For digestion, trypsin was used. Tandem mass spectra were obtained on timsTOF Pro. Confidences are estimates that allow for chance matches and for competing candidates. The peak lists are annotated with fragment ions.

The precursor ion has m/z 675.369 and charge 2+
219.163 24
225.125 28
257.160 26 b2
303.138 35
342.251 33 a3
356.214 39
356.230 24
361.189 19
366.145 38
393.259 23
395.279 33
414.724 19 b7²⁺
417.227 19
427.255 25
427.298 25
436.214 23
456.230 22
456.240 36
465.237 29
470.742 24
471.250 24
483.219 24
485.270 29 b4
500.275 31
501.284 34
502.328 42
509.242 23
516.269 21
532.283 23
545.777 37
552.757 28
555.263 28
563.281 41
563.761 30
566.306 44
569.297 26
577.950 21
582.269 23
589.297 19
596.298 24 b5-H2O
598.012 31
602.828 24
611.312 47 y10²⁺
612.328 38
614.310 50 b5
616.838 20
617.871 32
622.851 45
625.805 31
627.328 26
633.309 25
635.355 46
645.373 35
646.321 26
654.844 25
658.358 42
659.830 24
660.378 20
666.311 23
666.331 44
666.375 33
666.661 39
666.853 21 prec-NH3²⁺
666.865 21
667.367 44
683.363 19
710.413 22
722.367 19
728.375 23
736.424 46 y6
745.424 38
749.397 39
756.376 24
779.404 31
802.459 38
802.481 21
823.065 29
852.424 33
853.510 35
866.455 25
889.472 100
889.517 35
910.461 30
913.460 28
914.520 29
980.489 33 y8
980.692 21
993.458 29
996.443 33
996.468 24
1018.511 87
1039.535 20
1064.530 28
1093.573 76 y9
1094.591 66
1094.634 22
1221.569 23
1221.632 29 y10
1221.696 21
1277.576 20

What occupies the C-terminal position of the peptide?
It is lysine (K).

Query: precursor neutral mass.
Using (m/z − 1.00728) × 2, the mass is 1348.723 Da.

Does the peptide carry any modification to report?
The answer is yes: deamidation on Q5.

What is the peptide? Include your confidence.
* KQLDQ[+0.9840]LTEFVK: 95%